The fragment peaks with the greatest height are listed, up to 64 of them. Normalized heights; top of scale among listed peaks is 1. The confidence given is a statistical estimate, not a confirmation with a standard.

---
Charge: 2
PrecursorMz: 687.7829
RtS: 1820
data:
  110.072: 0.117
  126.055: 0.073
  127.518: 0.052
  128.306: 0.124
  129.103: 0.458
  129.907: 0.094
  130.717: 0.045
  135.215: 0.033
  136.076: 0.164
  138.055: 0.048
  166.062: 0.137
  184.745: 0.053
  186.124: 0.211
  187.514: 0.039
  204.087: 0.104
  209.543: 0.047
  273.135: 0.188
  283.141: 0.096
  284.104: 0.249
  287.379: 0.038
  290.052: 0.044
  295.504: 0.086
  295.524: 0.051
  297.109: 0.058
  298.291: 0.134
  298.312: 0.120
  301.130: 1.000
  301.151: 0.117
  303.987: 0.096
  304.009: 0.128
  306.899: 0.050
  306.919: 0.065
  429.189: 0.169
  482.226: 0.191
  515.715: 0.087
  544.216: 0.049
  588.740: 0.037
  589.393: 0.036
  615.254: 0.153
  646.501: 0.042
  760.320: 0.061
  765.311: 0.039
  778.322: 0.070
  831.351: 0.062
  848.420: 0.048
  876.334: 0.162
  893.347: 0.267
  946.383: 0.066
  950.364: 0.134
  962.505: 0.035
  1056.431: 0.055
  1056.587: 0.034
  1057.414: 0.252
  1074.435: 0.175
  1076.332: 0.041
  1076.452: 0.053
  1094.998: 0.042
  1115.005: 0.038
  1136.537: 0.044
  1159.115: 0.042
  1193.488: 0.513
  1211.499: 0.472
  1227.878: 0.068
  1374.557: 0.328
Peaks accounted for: 297.109 = y2 +DY, 482.226 = y4 +GK, 760.320 = y6 +YD, 831.351 = y7 +A, 544.216 = b4, 615.254 = b5 +A, 778.322 = b6 +Y, 893.347 = b7 +D, 950.364 = b8 +G, 1193.488 = b10 +KD, 588.740 = b10-NH3²⁺, 1374.557 = p, 301.151 = int(DGK), 110.072 = imm(H), 136.076 = imm(Y)
Sequence: HDQYAYDGKDY (99%)
Modified residues: none
Formula: C61H79N15O22
Bond coverage: 7 of 10
Protein: HLA class I histocompatibility antigen, B alpha chain (HLA-B, P01889)
Protein positions: 137-147
Order not shown by the fragments: H1-Y4

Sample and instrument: Organism(s): Homo sapiens. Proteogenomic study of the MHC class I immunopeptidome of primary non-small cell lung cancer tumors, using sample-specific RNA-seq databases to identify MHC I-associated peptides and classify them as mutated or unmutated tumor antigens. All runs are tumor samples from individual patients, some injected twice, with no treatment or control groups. The sample: material: lung tumor tissue; clinical group: non-small cell lung carcinoma; extract: MHC class I immunoprecipitation (W6/32), eluted peptides. Which protease was used? None; the peptides were measured undigested. Tandem mass spectra were obtained on orbitrap.